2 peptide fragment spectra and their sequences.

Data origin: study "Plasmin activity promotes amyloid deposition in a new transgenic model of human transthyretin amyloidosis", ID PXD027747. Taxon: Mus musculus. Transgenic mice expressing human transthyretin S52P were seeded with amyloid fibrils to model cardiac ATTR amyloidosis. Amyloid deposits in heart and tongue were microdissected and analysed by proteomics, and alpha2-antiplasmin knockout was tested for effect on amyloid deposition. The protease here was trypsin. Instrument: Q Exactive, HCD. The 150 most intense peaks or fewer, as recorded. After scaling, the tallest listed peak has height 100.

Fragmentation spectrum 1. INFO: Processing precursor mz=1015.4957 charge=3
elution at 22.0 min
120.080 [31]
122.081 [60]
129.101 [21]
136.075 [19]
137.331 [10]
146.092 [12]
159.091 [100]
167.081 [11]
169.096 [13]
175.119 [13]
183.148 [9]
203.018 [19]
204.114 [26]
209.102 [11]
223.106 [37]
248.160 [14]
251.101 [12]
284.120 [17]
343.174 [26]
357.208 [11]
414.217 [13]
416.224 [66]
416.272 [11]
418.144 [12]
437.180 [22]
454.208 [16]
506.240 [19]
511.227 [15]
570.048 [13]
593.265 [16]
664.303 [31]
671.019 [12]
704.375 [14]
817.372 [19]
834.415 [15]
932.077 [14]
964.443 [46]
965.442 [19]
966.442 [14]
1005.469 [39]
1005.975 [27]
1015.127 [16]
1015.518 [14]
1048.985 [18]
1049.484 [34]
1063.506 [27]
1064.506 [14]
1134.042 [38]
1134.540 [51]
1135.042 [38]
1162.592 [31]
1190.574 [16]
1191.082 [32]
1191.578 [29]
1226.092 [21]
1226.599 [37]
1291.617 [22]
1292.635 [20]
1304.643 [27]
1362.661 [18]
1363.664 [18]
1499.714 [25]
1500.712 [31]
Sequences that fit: {"SYWKSLGISPFHEFAEVVFTANDSGPR isolated at M+3": "90%"}
Backbone bonds with an ion: 10 of 26
Source protein: Transthyretin (TTR, O46375)
Observed mass: 3043.465 Da (M+3 peak)
Annotated peaks:
* 175.12 = y1
* 416.22 = y4
* 817.37 = y8
* 964.44 = y9
* 1063.51 = y10
* 1162.59 = y11
* 1291.62 = y12
* 1362.66 = y13
* 251.10 = b2
* 437.18 = b3
* 1190.57 = b21-NH3²⁺
* 1304.64 = b23-H2O²⁺
* 223.11 = a2
* 511.23 = int PFHE
* 120.08 = Imm-F
* 136.08 = Imm-Y
* 159.09 = Imm-W
* 965.44 = y9+i
* 966.44 = y9+2i
* 1064.51 = y10+i
* 1191.08 = b21-NH3²⁺+i
* 1191.58 = b21-NH3²⁺+2i
* 1363.66 = y13+i

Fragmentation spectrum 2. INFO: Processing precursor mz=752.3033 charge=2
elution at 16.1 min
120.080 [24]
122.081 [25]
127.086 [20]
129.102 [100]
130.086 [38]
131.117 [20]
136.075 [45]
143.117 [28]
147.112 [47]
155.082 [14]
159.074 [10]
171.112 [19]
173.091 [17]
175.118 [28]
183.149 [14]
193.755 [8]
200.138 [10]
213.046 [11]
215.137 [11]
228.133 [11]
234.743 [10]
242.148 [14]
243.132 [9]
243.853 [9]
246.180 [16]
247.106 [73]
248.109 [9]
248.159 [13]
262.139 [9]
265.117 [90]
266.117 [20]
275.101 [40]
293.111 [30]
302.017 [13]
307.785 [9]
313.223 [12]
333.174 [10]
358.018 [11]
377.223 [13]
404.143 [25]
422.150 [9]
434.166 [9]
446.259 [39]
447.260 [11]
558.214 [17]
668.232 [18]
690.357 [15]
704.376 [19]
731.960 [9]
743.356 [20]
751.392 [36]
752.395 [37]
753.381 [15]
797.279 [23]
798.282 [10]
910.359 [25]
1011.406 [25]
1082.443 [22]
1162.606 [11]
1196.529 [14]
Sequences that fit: {"EYEATLEECCAKD": "99%"}
Precursor mass error: +1.0 ppm
Backbone bonds with an ion: 8 of 12
Source protein: Albumin (ALB, P02769)
Observed mass: 1502.592 Da
Annotated peaks:
* 262.14 = y2
* 333.17 = y3
* 668.23 = y6
* 797.28 = y7
* 910.36 = y8
* 1011.41 = y9
* 1082.44 = y10
* 293.11 = b2
* 422.15 = b3
* 275.10 = b2-H2O
* 404.14 = b3-H2O
* 265.12 = a2
* 136.08 = Imm-Y
* 266.12 = a2+i
* 798.28 = y7+i